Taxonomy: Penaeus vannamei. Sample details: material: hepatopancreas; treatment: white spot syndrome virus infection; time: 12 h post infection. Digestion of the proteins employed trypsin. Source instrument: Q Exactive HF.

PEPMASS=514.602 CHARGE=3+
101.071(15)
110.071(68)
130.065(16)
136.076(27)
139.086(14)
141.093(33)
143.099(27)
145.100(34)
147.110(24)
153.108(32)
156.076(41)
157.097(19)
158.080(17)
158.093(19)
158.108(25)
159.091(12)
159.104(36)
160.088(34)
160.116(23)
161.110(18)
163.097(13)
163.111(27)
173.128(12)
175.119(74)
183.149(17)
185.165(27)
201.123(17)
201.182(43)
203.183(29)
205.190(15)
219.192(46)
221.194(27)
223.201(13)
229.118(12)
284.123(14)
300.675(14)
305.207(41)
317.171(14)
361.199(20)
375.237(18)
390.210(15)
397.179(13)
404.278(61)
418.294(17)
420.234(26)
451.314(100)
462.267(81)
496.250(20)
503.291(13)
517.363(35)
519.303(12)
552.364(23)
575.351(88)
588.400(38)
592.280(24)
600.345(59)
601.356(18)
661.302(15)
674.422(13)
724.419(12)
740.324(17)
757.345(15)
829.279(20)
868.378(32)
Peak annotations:
175.119 → y1+
375.237 → y3+
462.267 → y4+
575.351 → y5+
674.422 → y6+
397.179 → b4+
496.250 → b5+
740.324 → b7+
868.378 → b8+
158.093 → y1-NH3+
101.071 → imm. Q
110.071 → imm. H
Best hit: TGTHVEDQVLSSLR [0.99]
Modifications: none | Bonds covered: 8 of 13 | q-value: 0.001 | Protein match: Dual oxidase 2 (C7M84_007990, A0A423TAX5) | Position in protein: 461-474 | Taxon: Penaeus vannamei | Order not fixed by the main ion series: T1-H4, E6-D7, S12-L13